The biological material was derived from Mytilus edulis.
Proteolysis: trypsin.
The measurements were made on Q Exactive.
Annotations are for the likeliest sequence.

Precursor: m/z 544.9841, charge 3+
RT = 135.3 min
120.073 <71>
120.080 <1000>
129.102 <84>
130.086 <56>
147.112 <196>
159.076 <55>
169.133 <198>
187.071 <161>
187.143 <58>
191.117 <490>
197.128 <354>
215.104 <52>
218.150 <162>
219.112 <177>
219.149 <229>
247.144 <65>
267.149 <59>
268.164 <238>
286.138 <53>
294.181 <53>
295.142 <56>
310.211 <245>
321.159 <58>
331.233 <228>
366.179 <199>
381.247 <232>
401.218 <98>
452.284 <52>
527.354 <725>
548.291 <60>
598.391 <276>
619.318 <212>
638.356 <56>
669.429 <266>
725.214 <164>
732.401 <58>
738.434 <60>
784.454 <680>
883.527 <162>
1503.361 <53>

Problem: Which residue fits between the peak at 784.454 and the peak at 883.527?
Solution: The interval measures 99.073 and matches valine (V), residue mass 99.068.

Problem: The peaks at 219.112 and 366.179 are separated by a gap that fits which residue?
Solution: For a gap of 147.067, the match is phenylalanine (F), with residue mass 147.068.

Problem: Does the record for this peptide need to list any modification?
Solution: No modifications to list.

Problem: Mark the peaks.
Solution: [(147.112, "y1"), (218.150, "y2"), (331.233, "y3"), (527.354, "y5"), (598.391, "y6"), (669.429, "y7"), (784.454, "y8"), (883.527, "y9"), (219.112, "b2"), (366.179, "b3"), (129.102, "y1-18"), (130.086, "y1-17"), (619.318, "b6-18"), (732.401, "b7-18"), (191.117, "a2"), (159.076, "int DA-28"), (169.133, "int PV-28"), (187.071, "int DA"), (197.128, "int PV"), (215.104, "int VD"), (219.149, "int FV-28"), (247.144, "int FV"), (267.149, "int FF-28"), (268.164, "int APV"), (286.138, "int VDA"), (295.142, "int FF"), (310.211, "int PVL"), (381.247, "int APVL"), (120.080, "imm F")]

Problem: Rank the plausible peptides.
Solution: AFFVATLVDAAPVLAK, 0.99

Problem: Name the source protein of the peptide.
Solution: Apple domain-containing protein (MEDL_25588, A0A8S3RTJ8), residues 441 to 456 (shared; other genes: 1).

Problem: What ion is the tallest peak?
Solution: The ion imm F gives the peak at m/z 120.080; it corresponds to the immonium ion of phenylalanine.